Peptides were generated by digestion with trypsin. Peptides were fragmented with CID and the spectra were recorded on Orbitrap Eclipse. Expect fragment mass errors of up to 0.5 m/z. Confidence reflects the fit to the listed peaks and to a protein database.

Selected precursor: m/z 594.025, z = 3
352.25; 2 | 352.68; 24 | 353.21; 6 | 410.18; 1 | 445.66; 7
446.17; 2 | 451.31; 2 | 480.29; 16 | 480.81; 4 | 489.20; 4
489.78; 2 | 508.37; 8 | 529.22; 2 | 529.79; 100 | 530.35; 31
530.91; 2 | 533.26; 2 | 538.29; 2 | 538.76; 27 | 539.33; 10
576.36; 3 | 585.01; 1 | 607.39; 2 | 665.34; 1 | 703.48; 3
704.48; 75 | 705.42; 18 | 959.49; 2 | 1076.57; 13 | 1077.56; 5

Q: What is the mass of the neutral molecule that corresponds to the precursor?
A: The value is 1779.053 Da, the product of (m/z − 1.00728) and 3.

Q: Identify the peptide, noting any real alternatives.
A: (tmtpro)-FAPQAASVPVGK(tmtpro)
Estimated confidence: firm
Other possibilities: nothing close

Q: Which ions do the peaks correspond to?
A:
352.68: y4++
451.31: y1+
480.29: b7-H2O++
489.20: b7++
508.37: y2+
529.79: b8-H2O++
538.76: b8++
607.39: y3+
704.48: y4+
705.42: y4+ 13C
1076.57: b8+
1077.56: b8+ 13C

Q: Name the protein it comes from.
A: Large ribosomal subunit protein uL22 (rplV, A0A291QE21), residues 38 to 49.